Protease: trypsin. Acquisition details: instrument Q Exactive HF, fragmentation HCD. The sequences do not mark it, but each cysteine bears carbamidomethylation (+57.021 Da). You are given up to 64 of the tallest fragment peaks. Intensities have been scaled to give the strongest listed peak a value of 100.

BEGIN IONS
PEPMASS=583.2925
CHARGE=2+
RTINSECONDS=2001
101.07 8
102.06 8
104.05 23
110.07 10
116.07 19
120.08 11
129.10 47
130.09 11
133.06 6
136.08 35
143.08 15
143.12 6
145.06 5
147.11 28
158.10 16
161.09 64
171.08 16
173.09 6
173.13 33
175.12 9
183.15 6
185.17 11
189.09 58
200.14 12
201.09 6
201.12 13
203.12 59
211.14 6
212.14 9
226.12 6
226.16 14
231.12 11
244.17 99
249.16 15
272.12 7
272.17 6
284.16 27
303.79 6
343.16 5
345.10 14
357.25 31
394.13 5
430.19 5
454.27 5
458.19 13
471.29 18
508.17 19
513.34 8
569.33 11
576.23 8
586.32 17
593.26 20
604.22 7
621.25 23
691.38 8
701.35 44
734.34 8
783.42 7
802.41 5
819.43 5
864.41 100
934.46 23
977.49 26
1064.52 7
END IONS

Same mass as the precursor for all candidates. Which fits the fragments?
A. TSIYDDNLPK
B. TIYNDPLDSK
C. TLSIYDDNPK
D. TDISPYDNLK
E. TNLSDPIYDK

Answer: A (TSIYDDNLPK).

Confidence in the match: near certain, 99%
Assignments: y_1-H2O 129.10; y_1-NH3 130.09; immonium Y 136.08; y_1 147.11; a_2 161.09; b_2-H2O 171.08; int SI-CO 173.13; int LP-CO 183.15; b_2 189.09; int SI 201.12; int LP 211.14; y_2-H2O 226.16; y_2 244.17; b_3-H2O 284.16; int DNL 343.16; int DDN 345.10; y_3 357.25; int YDD 394.13; y_4-NH3 454.27; int DDNL 458.19; y_4 471.29; int YDDN 508.17; y_5 586.32; y_6 701.35; y_7 864.41; y_8 977.49; y_9 1064.52